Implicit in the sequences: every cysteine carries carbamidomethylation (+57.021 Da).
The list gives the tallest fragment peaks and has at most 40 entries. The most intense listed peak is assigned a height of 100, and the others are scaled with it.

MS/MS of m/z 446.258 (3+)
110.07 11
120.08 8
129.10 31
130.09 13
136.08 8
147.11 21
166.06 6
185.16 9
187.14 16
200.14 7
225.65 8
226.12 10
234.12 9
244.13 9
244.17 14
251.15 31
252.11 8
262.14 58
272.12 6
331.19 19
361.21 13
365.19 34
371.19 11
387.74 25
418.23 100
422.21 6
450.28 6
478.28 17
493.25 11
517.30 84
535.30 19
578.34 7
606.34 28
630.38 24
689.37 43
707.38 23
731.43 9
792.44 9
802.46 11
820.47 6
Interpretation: IHNIGATLVGVDK (confidence 99%)
PTMs: none
Intensity explained: 79%
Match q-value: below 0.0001
Neutral mass: 1335.752 Da
Order not shown by the fragments: I1-H2
Peaks accounted for: 418.23 = y(4) | 517.30 = y(5) | 262.14 = y(2) | 689.37 = b(7)-H2O | 365.19 = b(3) | 251.15 = b(2) | 129.10 = y(1)-H2O | 606.34 = b(6) | 630.38 = y(6) | 707.38 = b(7) | 147.11 = y(1) | 535.30 = b(5) | 478.28 = b(4) | 130.09 = y(1)-NH3 | 361.21 = y(3) | 110.07 = imm H | 371.19 = int VGVD | 731.43 = y(7) | 244.13 = y(2)-H2O | 252.11 = int HN | 578.34 = a(6) | 820.47 = b(8) | 450.28 = a(4) | 422.21 = int HNIG | 272.12 = int GVD

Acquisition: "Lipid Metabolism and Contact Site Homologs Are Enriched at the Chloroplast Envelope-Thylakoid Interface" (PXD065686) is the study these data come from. The origin of the sample is Lathyrus oleraceus. Conditions of this sample: material: chloroplast membrane fraction; extract: sucrose gradient membrane fraction, in-gel tryptic digest. Enzyme: trypsin. Instrument of acquisition: Orbitrap Eclipse.